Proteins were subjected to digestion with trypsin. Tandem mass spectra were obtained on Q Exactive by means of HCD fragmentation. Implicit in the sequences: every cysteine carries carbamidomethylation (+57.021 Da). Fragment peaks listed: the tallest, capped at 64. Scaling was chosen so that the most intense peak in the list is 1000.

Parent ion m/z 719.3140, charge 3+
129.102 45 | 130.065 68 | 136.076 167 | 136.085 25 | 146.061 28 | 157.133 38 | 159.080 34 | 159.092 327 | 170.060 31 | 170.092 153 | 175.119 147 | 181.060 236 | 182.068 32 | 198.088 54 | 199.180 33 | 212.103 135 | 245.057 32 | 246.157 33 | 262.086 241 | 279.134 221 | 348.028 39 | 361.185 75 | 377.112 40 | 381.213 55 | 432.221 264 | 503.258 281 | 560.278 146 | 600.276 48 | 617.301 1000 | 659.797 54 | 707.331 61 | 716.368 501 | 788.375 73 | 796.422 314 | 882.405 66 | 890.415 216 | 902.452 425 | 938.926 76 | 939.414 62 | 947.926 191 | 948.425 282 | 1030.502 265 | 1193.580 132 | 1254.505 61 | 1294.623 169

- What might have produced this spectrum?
  NM(ox)DGFGSHTYQWVNAAGER
Confidence in the match: 99%

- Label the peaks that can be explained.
    136.076 imm(Y)
  159.092 imm(W)
  175.119 y1
  198.088 b2-CH4SO
  245.057 b2-NH3
  262.086 b2
  361.185 y3
  377.112 b3
  432.221 y4
  503.258 y5
  600.276 y6-NH3
  617.301 y6
  707.331 y12-H2O++
  716.368 y7
  788.375 y14++
  890.415 y16++
  902.452 y8
  938.926 y17-H2O++
  939.414 y17-NH3++
  947.926 y17++
  948.425 y17++ isotope
  1030.502 y9
  1193.580 y10
  1254.505 b11
  1294.623 y11

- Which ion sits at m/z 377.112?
  The signal at m/z 377.112 corresponds to b3, namely the first 3 residues (NMD), charge 1+.

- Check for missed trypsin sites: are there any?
  No.

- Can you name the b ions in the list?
  b2, b3 and b11.